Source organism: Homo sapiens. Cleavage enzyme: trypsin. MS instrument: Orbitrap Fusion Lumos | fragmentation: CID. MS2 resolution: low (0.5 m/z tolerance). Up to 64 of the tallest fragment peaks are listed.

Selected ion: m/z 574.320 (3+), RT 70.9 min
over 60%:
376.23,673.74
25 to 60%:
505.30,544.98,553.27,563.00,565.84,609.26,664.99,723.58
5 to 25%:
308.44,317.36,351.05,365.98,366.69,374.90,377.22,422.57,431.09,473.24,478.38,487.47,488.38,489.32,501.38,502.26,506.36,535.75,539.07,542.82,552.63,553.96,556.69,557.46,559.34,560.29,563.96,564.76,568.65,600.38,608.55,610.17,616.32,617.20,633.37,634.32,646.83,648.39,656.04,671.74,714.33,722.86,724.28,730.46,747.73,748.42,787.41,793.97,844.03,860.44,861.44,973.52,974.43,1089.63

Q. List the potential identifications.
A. NILHVPADLDQEK(tmt)
Confidence: 0.99

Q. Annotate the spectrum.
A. 317.36 is y3^2; 374.90 is y4^2; 376.23 is y1; 377.22 is y1+i; 487.47 is b9^2; 505.30 is y2; 506.36 is y2+i; 535.75 is b10-18^2; 544.98 is b10^2; 559.34 is b5-18; 560.29 is b5-17; 609.26 is b11^2; 616.32 is y3-17; 633.37 is y3; 673.74 is b12^2; 730.46 is y4-18; 747.73 is y11^2; 748.42 is y4; 860.44 is b8; 861.44 is y5; 973.52 is b9

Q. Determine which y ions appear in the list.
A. y1, y2, y3, y4, y5 and y11.

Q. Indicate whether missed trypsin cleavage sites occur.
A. There are none.